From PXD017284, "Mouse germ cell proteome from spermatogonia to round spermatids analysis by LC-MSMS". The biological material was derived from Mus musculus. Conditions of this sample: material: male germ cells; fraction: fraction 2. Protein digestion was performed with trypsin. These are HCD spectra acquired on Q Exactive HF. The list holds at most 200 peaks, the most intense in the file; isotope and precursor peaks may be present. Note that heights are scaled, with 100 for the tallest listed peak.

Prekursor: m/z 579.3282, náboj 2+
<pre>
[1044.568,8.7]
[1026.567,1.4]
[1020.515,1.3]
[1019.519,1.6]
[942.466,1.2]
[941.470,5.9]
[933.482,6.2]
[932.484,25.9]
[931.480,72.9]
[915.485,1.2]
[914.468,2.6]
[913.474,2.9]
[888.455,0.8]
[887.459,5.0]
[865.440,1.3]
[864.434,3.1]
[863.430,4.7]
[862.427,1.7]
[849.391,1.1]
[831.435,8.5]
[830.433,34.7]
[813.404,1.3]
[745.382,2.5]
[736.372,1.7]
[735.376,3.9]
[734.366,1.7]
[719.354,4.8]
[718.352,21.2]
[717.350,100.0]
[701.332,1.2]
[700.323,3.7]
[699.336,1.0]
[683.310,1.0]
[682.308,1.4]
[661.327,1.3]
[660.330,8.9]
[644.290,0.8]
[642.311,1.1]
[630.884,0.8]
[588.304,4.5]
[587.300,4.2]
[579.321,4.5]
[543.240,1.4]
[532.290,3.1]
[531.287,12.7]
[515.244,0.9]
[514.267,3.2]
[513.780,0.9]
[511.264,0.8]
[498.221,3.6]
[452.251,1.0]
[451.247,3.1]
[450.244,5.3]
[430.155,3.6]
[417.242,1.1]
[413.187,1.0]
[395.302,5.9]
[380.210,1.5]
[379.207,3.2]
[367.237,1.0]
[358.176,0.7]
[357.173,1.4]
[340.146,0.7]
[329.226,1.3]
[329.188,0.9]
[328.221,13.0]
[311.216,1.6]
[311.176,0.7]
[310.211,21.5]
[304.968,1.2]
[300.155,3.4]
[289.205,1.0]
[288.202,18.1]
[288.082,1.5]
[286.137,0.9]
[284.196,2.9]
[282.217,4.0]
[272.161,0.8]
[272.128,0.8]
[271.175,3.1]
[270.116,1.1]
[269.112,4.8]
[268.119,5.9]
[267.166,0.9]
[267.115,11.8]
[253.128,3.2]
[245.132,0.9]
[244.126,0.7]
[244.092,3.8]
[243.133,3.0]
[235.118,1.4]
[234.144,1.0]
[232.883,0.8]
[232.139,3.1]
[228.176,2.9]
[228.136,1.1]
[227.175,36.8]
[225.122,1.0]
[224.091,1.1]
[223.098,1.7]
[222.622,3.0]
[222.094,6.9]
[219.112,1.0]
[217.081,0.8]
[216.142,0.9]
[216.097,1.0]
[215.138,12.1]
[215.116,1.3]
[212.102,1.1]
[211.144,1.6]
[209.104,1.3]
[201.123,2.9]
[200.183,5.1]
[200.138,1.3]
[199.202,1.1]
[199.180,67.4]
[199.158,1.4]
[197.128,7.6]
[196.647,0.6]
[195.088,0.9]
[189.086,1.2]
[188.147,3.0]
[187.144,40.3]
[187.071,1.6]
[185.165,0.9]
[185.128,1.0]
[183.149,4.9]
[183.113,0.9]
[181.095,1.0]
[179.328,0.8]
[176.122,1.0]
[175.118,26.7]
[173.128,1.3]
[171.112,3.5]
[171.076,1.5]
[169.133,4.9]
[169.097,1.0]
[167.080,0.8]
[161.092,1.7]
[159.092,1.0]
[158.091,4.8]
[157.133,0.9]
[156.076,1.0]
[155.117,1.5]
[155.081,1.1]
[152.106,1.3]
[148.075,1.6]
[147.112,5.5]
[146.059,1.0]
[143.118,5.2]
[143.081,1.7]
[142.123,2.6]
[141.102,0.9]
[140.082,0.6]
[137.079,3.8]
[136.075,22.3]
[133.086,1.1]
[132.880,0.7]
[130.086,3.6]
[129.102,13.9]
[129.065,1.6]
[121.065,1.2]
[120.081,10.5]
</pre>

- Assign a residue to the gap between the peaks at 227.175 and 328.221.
  gap=101.046; residue=threonine (T); residue mass=101.048

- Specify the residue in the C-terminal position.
  Arginine (R).

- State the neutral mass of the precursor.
  1156.642 Da, from (m/z − 1.00728) × 2.

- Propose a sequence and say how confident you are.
  * LLTIGENELR - confident, 99%

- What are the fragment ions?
  717.350 [y6] | 931.480 [y8] | 199.180 [a2] | 187.144 [LT-CO internal] | 227.175 [b2] | 830.433 [y7] | 175.118 [y1] | 932.484 [y8 13C] | 310.211 [b3-H2O] | 718.352 [y6 13C] | 288.202 [y2] | 328.221 [b3] | 531.287 [y4] | 215.138 [LT internal] | 660.330 [y5] | 1044.568 [y9] | 831.435 [y7 13C] | 197.128 [LT-H2O internal] | 933.482 [y8 13C2] | 143.118 [IG-CO internal] | 200.183 [a2 13C] | 719.354 [y6 13C2] | 158.091 [y1-NH3] | 244.092 [EN internal] | 700.323 [y6-NH3] | 430.155 [GENE internal] | 171.112 [IG internal] | 300.155 [IGE internal] | 271.175 [y2-NH3] | 532.290 [y4 13C] | 243.133 [EL internal] | 188.147 [LT-CO internal 13C] | 913.474 [y8-H2O] | 228.176 [b2 13C] | 187.071 [GE internal] | 311.216 [b3-H2O 13C] | 357.173 [NEL internal] | 329.226 [b3 13C] | 813.404 [y7-NH3] | 701.332 [y6-NH3 13C] | 417.242 [y3] | 225.122 [EL-H2O internal] | 159.092 [y1-NH3 13C] | 699.336 [y6-H2O] | 289.205 [y2 13C] | 216.097 [EN-CO internal] | 176.122 [y1 13C] | 216.142 [LT internal 13C] | 513.780 [y9-H2O^2] | 272.161 [TIG internal] | 358.176 [NEL internal 13C]